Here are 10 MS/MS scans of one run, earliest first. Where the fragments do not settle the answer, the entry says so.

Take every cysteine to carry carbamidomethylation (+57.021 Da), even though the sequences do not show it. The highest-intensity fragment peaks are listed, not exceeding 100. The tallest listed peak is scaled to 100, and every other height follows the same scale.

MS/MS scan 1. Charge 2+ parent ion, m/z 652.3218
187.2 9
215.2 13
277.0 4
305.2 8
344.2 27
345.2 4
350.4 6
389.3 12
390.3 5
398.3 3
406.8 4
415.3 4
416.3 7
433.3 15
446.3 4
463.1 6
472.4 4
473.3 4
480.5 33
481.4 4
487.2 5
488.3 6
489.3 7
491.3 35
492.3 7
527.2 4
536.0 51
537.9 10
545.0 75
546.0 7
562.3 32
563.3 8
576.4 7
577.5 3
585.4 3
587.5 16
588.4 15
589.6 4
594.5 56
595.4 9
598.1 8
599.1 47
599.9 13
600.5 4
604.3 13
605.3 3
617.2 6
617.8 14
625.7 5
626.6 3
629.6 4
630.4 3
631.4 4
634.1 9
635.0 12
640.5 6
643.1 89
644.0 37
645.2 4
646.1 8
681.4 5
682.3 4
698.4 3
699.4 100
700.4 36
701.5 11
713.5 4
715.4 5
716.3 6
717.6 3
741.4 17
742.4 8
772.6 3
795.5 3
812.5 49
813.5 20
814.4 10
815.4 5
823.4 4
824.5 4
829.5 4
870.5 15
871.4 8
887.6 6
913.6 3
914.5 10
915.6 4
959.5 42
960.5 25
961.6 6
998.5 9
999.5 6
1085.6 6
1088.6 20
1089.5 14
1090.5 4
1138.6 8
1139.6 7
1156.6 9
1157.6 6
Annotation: 187.2 = a(2) | 215.2 = b(2) | 305.2 = y(3) | 344.2 = b(3) | 406.8 = y(7) 2+ | 415.3 = y(4)-H2O | 416.3 = y(4)-NH3 | 433.3 = y(4) | 473.3 = b(4)-H2O | 480.5 = y(8) 2+ | 491.3 = b(4) | 492.3 = b(4) 13C | 545.0 = y(9) 2+ | 562.3 = y(5) | 563.3 = y(5) 13C | 594.5 = y(10) 2+ | 604.3 = b(5) | 605.3 = b(5) 13C | 643.1 = prec-H2O 2+ | 681.4 = y(6)-H2O | 699.4 = y(6) | 700.4 = y(6) 13C | 741.4 = b(6) | 742.4 = b(6) 13C | 795.5 = y(7)-NH3 | 812.5 = y(7) | 813.5 = y(7) 13C | 870.5 = b(7) | 871.4 = b(7) 13C | 959.5 = y(8) | 960.5 = y(8) 13C | 998.5 = b(8) | 999.5 = b(8) 13C | 1085.6 = b(9) | 1088.6 = y(9) | 1089.5 = y(9) 13C | 1138.6 = b(10)-H2O | 1156.6 = b(10) | 1157.6 = b(10) 13C
Top hit: DVEFIHEQSAK selected as M+1 (99%)
Calculated monoisotopic mass: 1301.6252 Da | Observed mass: 1302.629 Da (M+1 peak)

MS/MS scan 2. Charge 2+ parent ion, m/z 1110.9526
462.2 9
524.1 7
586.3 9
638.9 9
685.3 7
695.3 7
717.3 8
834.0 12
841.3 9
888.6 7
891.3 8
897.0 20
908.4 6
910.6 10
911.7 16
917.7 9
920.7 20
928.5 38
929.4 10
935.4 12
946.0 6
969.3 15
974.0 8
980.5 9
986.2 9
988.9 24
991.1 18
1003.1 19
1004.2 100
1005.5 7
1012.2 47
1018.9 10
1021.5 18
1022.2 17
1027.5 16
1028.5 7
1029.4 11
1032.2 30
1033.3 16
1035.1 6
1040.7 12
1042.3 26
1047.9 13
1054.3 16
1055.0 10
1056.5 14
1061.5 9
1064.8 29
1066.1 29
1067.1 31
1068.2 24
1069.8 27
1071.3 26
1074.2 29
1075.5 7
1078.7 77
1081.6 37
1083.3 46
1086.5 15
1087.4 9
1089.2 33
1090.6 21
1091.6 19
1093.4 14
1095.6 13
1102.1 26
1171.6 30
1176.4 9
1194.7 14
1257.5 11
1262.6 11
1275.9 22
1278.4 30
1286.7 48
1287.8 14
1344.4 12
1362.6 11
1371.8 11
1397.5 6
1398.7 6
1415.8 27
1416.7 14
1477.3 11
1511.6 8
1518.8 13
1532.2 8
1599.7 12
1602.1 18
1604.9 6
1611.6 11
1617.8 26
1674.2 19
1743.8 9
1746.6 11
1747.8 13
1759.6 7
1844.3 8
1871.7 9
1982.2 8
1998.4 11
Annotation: 462.2 = y(4) | 586.3 = b(5)-H2O or y(11) 2+ | 841.3 = y(7) | 928.5 = y(8) | 929.4 = y(8) 13C | 935.4 = b(8) | 1004.2 = y(18) 2+ | 1027.5 = y(9) | 1028.5 = y(9) 13C | 1102.1 = prec-H2O 2+ | 1171.6 = y(11) | 1286.7 = y(12) | 1287.8 = y(12) 13C | 1362.6 = b(13)-H2O | 1599.7 = y(15)-H2O | 1617.8 = y(15) | 1871.7 = b(17)-NH3
Top hit: ITEMESDEN(+0.98)GSVSDYTEEGK (99%)
Calculated monoisotopic mass: 2219.8900 Da | Precursor mass error: +0.3 ppm | Observed mass: 2219.891 Da

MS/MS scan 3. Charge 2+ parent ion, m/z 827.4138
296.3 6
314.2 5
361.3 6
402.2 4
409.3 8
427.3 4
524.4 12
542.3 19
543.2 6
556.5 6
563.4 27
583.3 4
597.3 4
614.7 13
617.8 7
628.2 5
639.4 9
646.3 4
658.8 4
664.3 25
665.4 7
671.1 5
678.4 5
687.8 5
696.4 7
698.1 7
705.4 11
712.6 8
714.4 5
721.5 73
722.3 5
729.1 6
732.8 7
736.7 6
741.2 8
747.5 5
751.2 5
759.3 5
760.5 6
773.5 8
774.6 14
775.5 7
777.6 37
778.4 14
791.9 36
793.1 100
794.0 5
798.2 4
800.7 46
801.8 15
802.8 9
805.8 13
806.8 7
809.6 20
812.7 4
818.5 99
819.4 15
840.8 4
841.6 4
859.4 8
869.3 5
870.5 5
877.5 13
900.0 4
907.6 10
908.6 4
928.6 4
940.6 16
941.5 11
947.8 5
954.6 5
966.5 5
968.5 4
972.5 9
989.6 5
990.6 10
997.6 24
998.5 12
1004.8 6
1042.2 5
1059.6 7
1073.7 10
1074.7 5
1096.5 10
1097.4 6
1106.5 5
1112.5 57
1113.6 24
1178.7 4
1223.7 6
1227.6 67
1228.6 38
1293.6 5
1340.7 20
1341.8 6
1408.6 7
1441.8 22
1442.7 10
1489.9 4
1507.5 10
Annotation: 296.3 = b(3)-H2O | 314.2 = b(3) | 361.3 = y(3) | 409.3 = b(4)-H2O | 427.3 = b(4) | 524.4 = b(5)-H2O | 542.3 = b(5) | 543.2 = b(5) 13C | 563.4 = y(5) | 614.7 = y(11) 2+ | 639.4 = b(6)-H2O | 646.3 = y(6)-H2O | 664.3 = y(6) | 665.4 = y(6) 13C | 696.4 = b(7)-H2O | 712.6 = y(13)-H2O 2+ | 714.4 = b(7) | 721.5 = y(13) 2+ | 760.5 = y(7)-NH3 | 777.6 = y(7) | 778.4 = y(7) 13C | 818.5 = prec-H2O 2+ | 859.4 = b(8)-H2O | 877.5 = b(8) | 940.6 = y(8) | 941.5 = y(8) 13C | 972.5 = b(9)-H2O | 990.6 = b(9) | 997.6 = y(9) | 998.5 = y(9) 13C | 1073.7 = b(10)-H2O | 1112.5 = y(10) | 1113.6 = y(10) 13C | 1178.7 = b(11) | 1227.6 = y(11) | 1228.6 = y(11) 13C | 1293.6 = b(12) | 1340.7 = y(12) | 1341.8 = y(12) 13C | 1408.6 = b(13) | 1441.8 = y(13) | 1442.7 = y(13) 13C
Top hit: VLTLDN(+0.98)GYLTSDDVK (98%)
Calculated monoisotopic mass: 1652.8145 Da | Precursor mass error: -0.9 ppm | Observed mass: 1652.813 Da

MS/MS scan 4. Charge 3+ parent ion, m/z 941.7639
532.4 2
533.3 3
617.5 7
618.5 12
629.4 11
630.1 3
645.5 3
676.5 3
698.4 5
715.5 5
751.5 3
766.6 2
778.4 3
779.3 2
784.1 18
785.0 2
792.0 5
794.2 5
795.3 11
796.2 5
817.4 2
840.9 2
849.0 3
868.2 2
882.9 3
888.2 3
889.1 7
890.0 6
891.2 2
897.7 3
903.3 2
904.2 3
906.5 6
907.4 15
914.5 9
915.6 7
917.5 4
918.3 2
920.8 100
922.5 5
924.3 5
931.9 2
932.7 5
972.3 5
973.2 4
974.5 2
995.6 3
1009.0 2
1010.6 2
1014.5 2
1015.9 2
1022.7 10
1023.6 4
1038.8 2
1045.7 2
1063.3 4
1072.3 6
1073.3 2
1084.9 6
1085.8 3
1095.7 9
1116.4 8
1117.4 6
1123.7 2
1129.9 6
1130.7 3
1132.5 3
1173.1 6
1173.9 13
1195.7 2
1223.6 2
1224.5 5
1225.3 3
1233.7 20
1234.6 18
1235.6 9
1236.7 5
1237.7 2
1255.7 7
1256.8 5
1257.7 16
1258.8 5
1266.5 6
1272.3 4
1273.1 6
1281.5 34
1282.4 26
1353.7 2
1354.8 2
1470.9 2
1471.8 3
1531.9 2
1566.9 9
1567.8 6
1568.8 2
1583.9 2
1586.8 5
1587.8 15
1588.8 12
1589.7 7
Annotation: 840.9 = y(15) 2+ | 914.5 = y(16) 2+ | 917.5 = y(8) | 1022.7 = y(18) 2+ | 1173.1 = y(21) 2+ | 1195.7 = y(10) | 1266.5 = y(11) | 1281.5 = y(23) 2+ | 1353.7 = y(12)
Top hit: LM(+15.99)DTSDVTDFVNNSAYDTPDLDKTK selected as M+2 (90%)
Calculated monoisotopic mass: 2820.2648 Da | Observed mass: 2822.270 Da (M+2 peak)

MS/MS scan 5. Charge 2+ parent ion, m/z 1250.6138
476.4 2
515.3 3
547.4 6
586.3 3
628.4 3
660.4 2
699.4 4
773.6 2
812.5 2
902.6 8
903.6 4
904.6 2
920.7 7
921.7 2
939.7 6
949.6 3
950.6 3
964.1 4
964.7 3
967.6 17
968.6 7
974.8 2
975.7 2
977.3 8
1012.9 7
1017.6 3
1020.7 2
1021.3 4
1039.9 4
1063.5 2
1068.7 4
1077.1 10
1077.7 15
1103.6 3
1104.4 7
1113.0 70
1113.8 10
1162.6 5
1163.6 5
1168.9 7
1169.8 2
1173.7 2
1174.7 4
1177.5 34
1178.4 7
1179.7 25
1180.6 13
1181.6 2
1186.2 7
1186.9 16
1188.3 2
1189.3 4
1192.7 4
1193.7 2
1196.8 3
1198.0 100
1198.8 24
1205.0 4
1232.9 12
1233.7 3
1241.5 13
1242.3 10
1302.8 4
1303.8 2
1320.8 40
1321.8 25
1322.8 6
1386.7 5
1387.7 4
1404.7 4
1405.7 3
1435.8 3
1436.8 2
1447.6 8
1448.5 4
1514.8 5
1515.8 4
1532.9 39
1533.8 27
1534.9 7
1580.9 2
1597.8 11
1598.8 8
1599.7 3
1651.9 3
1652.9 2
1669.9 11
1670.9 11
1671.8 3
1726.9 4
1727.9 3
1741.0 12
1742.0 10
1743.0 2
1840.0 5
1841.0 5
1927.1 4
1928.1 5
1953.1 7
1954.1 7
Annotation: 476.4 = y(4) | 547.4 = y(5) | 773.6 = y(7) | 812.5 = b(8)-H2O | 902.6 = y(8) | 903.6 = y(8) 13C | 949.6 = b(9)-H2O | 964.1 = y(17) 2+ | 967.6 = b(9) | 968.6 = b(9) 13C | 977.3 = b(17) 2+ | 1017.6 = y(9) | 1077.1 = y(19) 2+ or b(19) 2+ | 1113.0 = y(20) 2+ | 1173.7 = y(10) | 1177.5 = b(21) 2+ | 1179.7 = b(11) | 1180.6 = b(11) 13C | 1241.5 = prec-H2O 2+ | 1302.8 = y(11)-H2O | 1320.8 = y(11) | 1321.8 = y(11) 13C | 1435.8 = y(12) | 1436.8 = y(12) 13C | 1514.8 = y(13)-H2O | 1532.9 = y(13) | 1533.8 = y(13) 13C | 1580.9 = b(14)-NH3 | 1597.8 = b(14) | 1598.8 = b(14) 13C | 1651.9 = y(14)-H2O | 1669.9 = y(14) | 1670.9 = y(14) 13C | 1726.9 = b(15) | 1727.9 = b(15) 13C | 1741.0 = y(15) | 1742.0 = y(15) 13C | 1927.1 = y(17) | 1928.1 = y(17) 13C | 1953.1 = b(17) | 1954.1 = b(17) 13C
Top hit: CDAIISVAHPDFRDELIAEAEK selected as M+1 (99%)
Calculated monoisotopic mass: 2498.2111 Da | Observed mass: 2499.213 Da (M+1 peak)

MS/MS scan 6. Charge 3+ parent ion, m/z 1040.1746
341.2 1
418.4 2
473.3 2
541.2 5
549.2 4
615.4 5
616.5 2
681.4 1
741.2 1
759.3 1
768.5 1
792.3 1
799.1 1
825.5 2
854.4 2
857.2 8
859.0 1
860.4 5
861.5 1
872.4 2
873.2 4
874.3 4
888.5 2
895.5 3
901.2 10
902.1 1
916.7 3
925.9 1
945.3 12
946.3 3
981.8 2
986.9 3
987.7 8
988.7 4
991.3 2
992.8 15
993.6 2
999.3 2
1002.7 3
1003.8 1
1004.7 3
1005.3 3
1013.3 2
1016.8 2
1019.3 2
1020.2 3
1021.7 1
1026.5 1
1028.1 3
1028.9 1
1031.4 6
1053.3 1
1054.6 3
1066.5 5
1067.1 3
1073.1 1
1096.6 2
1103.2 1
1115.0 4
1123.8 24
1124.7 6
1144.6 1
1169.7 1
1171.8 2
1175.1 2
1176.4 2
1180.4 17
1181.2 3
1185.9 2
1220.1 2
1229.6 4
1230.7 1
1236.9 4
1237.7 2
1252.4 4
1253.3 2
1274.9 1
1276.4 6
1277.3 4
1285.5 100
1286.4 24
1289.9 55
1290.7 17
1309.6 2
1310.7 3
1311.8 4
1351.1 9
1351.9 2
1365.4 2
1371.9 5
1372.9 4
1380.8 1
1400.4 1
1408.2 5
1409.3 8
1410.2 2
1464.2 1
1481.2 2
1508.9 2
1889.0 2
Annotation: 418.4 = b(4) | 549.2 = b(5) | 854.4 = b(8)-H2O | 901.2 = y(25) 3+ | 916.7 = y(16) 2+ | 945.3 = y(17) 2+ | 992.8 = y(27) 3+ | 1002.7 = y(18) 2+ | 1028.1 = b(20)-H2O 2+ | 1031.4 = y(19) 2+ | 1066.5 = y(20) 2+ | 1123.8 = y(21) 2+ | 1180.4 = y(22) 2+ | 1229.6 = b(12) | 1230.7 = b(12) 13C | 1236.9 = y(23) 2+ | 1252.4 = b(24) 2+ | 1285.5 = y(24) 2+ | 1351.1 = y(25) 2+ | 1371.9 = y(12) | 1372.9 = y(12) 13C | 1408.2 = y(26) 2+
Top hit: AACDMPIINAGDGGHEHPTQTLTDLLTIR selected as M+1 (90%); alternatively AACDMPIIN(+0.98)AGDGGHEHPTQTLTDLLTIR (5%)
Deamidation and a 13C precursor both add about 1 Da.
Calculated monoisotopic mass: 3116.5019 Da | Observed mass: 3117.502 Da (M+1 peak)

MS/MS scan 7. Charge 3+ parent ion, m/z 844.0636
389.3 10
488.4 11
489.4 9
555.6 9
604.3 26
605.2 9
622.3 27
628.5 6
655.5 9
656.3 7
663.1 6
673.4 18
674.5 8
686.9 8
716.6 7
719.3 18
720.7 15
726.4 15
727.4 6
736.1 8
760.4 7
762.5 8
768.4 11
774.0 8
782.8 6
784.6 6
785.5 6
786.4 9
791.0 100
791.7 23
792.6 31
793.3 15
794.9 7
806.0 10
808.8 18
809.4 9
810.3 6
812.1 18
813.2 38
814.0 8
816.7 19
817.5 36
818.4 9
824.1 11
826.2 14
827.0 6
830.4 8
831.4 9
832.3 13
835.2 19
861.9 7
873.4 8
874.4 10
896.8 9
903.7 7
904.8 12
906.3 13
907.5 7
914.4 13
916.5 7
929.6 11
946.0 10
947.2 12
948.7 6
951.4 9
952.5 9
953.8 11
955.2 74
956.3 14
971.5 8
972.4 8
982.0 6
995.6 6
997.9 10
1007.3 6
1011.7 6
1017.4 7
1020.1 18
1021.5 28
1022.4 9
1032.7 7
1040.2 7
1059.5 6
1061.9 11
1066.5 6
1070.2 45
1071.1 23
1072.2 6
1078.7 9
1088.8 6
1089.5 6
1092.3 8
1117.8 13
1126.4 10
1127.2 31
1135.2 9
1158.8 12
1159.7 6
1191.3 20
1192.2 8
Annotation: 488.4 = y(4) | 604.3 = b(5)-H2O | 605.2 = b(5)-H2O 13C | 622.3 = b(5) | 673.4 = y(6) | 674.5 = y(6) 13C | 719.3 = b(6) | 786.4 = y(7) | 792.6 = y(15) 2+ | 832.3 = b(7) | 914.4 = y(9) | 929.6 = b(17) 2+ or b(8)-H2O | 955.2 = y(18) 2+ | 1078.7 = b(20) 2+ | 1135.2 = b(21) 2+ | 1158.8 = y(11)
Top hit: ECFNAPIDPN(+0.98)NVDEAGLNALIDK (55%); alternatively ECFNAPIDPNN(+0.98)VDEAGLNALIDK (30%)
The peaks do not settle the modification site.
Observed mass: 2529.169 Da

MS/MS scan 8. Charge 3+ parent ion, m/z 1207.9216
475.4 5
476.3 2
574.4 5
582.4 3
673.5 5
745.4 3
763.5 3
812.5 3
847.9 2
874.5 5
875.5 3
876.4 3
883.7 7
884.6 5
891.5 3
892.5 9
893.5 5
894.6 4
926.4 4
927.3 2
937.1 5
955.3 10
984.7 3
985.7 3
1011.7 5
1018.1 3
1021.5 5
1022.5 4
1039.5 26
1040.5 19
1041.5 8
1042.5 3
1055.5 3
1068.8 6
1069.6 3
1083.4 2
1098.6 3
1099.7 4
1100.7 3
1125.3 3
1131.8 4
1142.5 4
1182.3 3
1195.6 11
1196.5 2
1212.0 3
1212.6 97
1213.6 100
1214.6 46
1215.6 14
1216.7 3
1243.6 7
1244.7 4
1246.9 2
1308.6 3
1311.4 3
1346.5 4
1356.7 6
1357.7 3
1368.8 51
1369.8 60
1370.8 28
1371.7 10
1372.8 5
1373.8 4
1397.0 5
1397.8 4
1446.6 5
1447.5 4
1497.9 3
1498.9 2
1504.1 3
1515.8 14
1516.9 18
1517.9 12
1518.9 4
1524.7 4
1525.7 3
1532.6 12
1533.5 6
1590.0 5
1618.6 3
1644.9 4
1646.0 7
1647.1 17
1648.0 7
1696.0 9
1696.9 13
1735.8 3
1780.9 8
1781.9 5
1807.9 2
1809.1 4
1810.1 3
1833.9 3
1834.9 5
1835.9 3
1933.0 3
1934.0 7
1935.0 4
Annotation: 892.5 = y(24)-H2O 3+ or y(24)-NH3 3+ | 955.3 = y(17) 2+ | 1011.7 = y(18) 2+ | 1055.5 = y(9) | 1142.5 = y(10) | 1182.3 = y(21) 2+ | 1243.6 = y(11) | 1244.7 = y(11) 13C | 1356.7 = y(12) | 1357.7 = y(12) 13C | 1532.6 = y(28) 2+ | 1647.1 = y(31) 2+ | 1696.0 = y(32) 2+ or b(17)-NH3 | 1780.9 = y(16) | 1781.9 = y(16) 13C
Top hit: QTVGGNGDVTAEELLN(+0.98)LKPDLVITSSDEDAEAYR selected as M+1 (60%); alternatively QTVGGN(+0.98)GDVTAEELLNLKPDLVITSSDEDAEAYR selected as M+1 (30%)
Observed mass: 3620.743 Da (M+1 peak)

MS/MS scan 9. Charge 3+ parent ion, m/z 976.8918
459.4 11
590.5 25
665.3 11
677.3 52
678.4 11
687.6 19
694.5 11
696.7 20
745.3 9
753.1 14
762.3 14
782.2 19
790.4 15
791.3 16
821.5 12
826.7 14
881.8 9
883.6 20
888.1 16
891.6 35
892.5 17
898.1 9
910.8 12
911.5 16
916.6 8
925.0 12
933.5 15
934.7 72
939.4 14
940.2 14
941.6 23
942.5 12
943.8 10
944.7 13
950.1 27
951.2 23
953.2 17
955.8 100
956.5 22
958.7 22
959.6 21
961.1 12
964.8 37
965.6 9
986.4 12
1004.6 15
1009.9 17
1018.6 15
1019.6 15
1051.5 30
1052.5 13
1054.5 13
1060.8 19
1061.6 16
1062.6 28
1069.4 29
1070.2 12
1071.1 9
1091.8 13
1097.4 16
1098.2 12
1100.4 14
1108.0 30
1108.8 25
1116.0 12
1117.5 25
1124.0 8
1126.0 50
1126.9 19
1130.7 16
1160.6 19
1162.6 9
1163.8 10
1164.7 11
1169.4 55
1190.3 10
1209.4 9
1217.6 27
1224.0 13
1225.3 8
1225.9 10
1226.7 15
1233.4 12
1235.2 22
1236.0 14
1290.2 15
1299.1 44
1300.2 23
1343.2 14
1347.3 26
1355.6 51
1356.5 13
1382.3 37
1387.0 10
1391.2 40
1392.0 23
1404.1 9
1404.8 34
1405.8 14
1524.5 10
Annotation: 459.4 = y(4) | 590.5 = y(5) | 677.3 = y(6) | 678.4 = y(6) 13C | 762.3 = b(14) 2+ | 891.6 = y(8) | 892.5 = y(8) 13C | 1004.6 = y(9) | 1018.6 = b(20) 2+ | 1061.6 = y(10) | 1069.4 = b(21) 2+ | 1126.0 = b(22) 2+ | 1162.6 = y(11) | 1169.4 = b(23) 2+ | 1299.1 = b(25) 2+ | 1355.6 = b(26) 2+ | 1391.2 = b(27) 2+ | 1404.8 = y(14) | 1405.8 = y(14) 13C
Top hit: VILLEKPDSILSTLGGQTGLTLSMQLAK selected as M+2 (99%)
Calculated monoisotopic mass: 2925.6460 Da | Observed mass: 2927.654 Da (M+2 peak)

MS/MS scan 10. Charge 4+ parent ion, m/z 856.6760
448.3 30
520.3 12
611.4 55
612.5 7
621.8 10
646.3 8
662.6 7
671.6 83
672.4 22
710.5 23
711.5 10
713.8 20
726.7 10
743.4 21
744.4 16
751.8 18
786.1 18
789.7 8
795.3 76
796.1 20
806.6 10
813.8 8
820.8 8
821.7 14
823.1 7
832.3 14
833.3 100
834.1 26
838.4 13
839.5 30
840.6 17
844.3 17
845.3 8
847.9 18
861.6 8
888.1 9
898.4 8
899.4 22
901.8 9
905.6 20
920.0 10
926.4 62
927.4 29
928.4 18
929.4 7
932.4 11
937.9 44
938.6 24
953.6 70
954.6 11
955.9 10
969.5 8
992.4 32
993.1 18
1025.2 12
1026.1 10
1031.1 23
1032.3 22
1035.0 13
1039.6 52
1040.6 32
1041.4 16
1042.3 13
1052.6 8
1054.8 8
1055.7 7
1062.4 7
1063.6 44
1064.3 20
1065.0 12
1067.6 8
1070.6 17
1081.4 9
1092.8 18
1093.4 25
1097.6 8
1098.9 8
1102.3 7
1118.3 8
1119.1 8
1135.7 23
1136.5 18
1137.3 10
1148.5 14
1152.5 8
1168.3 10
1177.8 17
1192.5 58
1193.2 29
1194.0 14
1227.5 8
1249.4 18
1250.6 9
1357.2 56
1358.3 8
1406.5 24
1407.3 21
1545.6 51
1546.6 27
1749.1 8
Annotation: 448.3 = y(4) | 520.3 = y(9) 2+ | 611.4 = y(5) | 612.5 = y(5) 13C | 671.6 = b(12) 2+ | 710.5 = y(6) | 711.5 = y(6) 13C | 743.4 = b(6) | 833.3 = b(15) 2+ | 839.5 = y(7) | 840.6 = y(7) 13C | 926.4 = y(8) or b(17) 2+ | 969.5 = b(8) | 993.1 = y(18) 2+ | 1035.0 = b(19) 2+ | 1039.6 = y(9) | 1040.6 = y(9) 13C | 1052.6 = b(9)-H2O | 1070.6 = b(9) | 1192.5 = b(22) 2+ | 1227.5 = y(23) 2+ | 1249.4 = b(23) 2+ | 1357.2 = b(25) 2+ | 1545.6 = b(28) 2+
Top hit: FRPDNLPETGDVPLIADMSSN(+0.98)ILSEVYDVSK selected as M+1 (65%); alternatively FRPDNLPETGDVPLIADMSSNILSEVYDVSK selected as M+2 (25%)
Deamidation and a 13C precursor both add about 1 Da.
Observed mass: 3422.675 Da (M+1 peak)

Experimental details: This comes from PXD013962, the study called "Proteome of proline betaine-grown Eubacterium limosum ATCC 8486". Sampled organism(s): Eubacterium limosum. The study asks which enzymes let the human gut acetogen Eubacterium limosum demethylate proline betaine to N-methyl proline. Cells grown on defined medium with proline betaine were profiled by proteomics, and the proteomes were compared with lactate-grown cells to find the proline betaine:tetrahydrofolate methyltransferase system. Anaerobic cultures harvested at OD600 0.45; cryogrinding, RIPA and urea/thiourea lysis, TCA precipitation, trypsin digestion; 2D LC (high-pH C18, 8 fractions, then low-pH C18) on Orbitrap Fusion with CID/ETD ion-trap MS2. Sample details: strain: ATCC 8486; material: cells; medium: defined medium with 50 mM proline betaine; treatment: growth substrate proline betaine. The proteins had been digested by trypsin. Instrument | Orbitrap Fusion. MS2 resolution: low (0.5 m/z tolerance).